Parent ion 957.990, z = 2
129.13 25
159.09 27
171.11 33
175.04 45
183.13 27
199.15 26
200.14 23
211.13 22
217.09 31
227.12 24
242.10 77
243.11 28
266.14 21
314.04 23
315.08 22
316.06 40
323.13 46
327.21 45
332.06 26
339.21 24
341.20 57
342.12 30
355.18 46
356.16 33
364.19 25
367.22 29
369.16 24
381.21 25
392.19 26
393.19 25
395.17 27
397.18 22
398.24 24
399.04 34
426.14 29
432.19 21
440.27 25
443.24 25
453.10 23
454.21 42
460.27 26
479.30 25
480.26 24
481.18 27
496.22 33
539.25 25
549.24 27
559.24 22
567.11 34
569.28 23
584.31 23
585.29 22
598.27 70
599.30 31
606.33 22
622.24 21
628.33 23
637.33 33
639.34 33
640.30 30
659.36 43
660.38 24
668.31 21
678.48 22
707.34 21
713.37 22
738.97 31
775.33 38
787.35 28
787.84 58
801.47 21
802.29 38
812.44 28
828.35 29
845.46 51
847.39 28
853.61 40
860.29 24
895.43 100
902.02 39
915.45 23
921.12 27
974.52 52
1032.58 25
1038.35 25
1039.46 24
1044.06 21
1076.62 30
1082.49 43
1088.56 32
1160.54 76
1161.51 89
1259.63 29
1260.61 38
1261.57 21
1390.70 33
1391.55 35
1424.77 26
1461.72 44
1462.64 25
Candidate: SGPLVAMVWEGEGVVASAR, very high
PTMs: none | Elemental formula: C84H135N23O26S | Calculated monoisotopic mass: 1913.9669 Da | Share of listed intensity explained: 23% | Bonds covered: 10 of 18 | From protein: Nucleoside diphosphate kinase (ndk, Q116S1) | Protein positions: 67-85 | Taxon: Trichodesmium erythraeum | Order not fixed by the main ion series: S1-P3, G11-E12, G13-A18
Assigned peaks: 159.09: immonium W | 175.04: y(1) | 242.10: b(3) | 327.21: a(4) | 355.18: b(4) | 454.21: b(5) | 584.31: y(6)-H2O | 628.33: a(7) | 659.36: y(7) | 660.38: y(7) 13C | 845.46: y(9) | 974.52: y(10) | 1160.54: y(11) | 1259.63: y(12) | 1390.70: y(13) | 1391.55: y(13) 13C | 1461.72: y(14) | 1462.64: y(14) 13C

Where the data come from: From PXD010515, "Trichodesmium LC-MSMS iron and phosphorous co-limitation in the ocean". Species of origin: Trichodesmium erythraeum IMS101. Recorded for this sample: strain: IMS101. The digest was prepared with trypsin. The measurements were made on Orbitrap Fusion. Fragments were measured at unit resolution, so match them within 0.5 m/z.